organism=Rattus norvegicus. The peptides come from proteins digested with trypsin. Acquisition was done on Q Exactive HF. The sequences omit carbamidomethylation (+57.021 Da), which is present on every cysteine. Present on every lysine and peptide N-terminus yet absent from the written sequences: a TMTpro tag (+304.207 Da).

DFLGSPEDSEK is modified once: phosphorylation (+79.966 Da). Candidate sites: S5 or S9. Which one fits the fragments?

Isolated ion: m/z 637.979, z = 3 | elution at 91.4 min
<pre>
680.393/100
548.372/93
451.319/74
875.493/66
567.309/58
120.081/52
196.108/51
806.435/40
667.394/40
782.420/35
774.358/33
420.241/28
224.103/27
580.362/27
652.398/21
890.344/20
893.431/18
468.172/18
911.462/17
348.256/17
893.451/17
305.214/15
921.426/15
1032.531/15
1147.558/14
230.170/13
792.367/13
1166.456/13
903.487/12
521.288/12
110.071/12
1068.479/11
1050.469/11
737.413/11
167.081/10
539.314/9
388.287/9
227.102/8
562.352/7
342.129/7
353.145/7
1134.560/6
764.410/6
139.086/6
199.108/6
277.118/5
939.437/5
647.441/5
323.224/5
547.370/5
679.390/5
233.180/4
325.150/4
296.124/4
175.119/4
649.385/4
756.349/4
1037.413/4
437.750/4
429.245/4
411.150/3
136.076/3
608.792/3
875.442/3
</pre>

Agreement with y3 at 667.394, y4 at 782.420 and y5 at 911.462 is found for S5 but not for S9. Localized to S5: DFLGS[Phospho]PEDSEK.

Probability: 99%
Peak assignments: b3 (680.39) | y1 (451.32) | b2 (567.31) | imm(F) (120.08) | b5-H3PO4 (806.44) | y3 (667.39) | y4 (782.42) | b1 (420.24) | y2 (580.36) | a3 (652.40) | y5 (911.46) | y5-H2O (893.45) | tag ion (305.21) | b7-H3PO4 (1032.53) | b8-H3PO4 (1147.56) | b6-H3PO4 (903.49) | b4 (737.41) | a2 (539.31) | PE internal (227.10) | y2-H2O (562.35) | PED internal (342.13) | y8-H3PO4 (1134.56) | y4-H2O (764.41) | PE-CO internal (199.11) | y3-H2O (649.39)